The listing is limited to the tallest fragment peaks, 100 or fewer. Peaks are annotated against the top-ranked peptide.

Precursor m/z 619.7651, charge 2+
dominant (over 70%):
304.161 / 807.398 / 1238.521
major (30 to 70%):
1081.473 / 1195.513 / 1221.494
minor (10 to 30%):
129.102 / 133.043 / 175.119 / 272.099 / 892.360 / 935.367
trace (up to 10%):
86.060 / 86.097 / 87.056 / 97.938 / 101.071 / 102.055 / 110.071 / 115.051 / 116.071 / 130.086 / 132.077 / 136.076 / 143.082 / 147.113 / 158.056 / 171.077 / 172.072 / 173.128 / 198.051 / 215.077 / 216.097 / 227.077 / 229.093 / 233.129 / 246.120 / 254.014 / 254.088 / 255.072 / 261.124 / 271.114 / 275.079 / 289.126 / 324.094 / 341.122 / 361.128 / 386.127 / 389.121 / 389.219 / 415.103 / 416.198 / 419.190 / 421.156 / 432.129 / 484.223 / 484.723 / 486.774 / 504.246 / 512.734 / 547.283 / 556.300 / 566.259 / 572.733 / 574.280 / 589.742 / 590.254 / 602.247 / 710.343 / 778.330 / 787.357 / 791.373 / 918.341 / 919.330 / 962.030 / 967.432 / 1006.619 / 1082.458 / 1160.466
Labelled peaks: 87.056 immonium N; 102.055 immonium E; 115.051 internal GG; 133.043 immonium C(cam); 136.076 immonium Y; 158.056 b1; 175.119 y1; 198.051 b2-NH3; 215.077 b2; 233.129 internal PY-CO; 254.088 b3-H2O; 255.072 b3-NH3; 261.124 internal PY; 272.099 b3; 275.079 internal GGC[+57.0215]; 304.161 y2; 389.219 internal PYK; 415.103 b4-NH3; 419.190 y3; 421.156 internal C[+57.0215]PY; 432.129 b4; 484.223 y7 2+; 504.246 internal PYKD; 512.734 y8 2+; 547.283 y4; 710.343 y5; 807.398 y6; 918.341 b8-NH3; 935.367 b8; 967.432 y7; 1081.473 y9; 1238.521 p
Top hit: [+43.0058]-NGGC[+57.0215]PYKDER (prob. 0.65)
Observed mass: 1237.516 Da

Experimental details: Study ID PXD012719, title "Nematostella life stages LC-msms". The sample material stems from Nematostella vectensis. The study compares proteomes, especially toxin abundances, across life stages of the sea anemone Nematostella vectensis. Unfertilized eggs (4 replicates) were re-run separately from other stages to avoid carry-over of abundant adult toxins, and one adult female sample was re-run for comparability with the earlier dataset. Protease: trypsin. MS/MS acquired on Q Exactive. Peaks come from MaxQuant's processed lists, in which most multiply charged fragments are given as 1+.